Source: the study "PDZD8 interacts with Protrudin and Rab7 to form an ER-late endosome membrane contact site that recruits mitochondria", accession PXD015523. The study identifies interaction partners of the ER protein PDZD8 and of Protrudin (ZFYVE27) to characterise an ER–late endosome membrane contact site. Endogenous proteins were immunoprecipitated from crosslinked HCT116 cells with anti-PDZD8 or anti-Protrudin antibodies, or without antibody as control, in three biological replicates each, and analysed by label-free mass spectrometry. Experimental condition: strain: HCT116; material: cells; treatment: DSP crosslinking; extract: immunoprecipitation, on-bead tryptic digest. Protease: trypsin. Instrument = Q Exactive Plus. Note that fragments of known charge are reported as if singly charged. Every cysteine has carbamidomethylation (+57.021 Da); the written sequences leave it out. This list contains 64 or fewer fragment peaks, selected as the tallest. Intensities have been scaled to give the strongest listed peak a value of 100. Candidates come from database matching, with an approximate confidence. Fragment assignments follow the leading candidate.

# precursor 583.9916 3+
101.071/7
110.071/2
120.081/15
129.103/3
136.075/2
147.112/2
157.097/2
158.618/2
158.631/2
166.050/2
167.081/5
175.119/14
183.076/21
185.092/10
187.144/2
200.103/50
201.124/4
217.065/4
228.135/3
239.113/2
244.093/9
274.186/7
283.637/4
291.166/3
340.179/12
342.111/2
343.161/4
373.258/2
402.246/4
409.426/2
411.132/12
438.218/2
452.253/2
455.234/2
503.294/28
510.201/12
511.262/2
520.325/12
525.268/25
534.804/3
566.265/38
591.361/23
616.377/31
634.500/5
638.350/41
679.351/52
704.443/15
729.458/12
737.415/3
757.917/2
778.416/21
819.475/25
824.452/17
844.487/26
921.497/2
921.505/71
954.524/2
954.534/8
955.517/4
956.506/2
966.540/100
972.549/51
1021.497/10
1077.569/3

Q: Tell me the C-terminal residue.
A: The residue is arginine (R).

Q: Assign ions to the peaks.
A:
175.119	y1
274.186	y2
402.246	y3
503.294	y4
616.377	y5
729.458	y6
844.487	y7
972.549	y8
239.113	b2
566.265	b6
283.637	b6^2+
679.351	b7
340.179	b7^2+
778.416	b8
1021.497	b10
511.262	b10^2+
954.534	y8-18
955.517	y8-17
200.103	AAG internal
343.161	VQD internal
101.071	imm. Q
110.071	imm. H

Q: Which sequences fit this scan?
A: HTAAGQLVQDLLTQVR, 0.99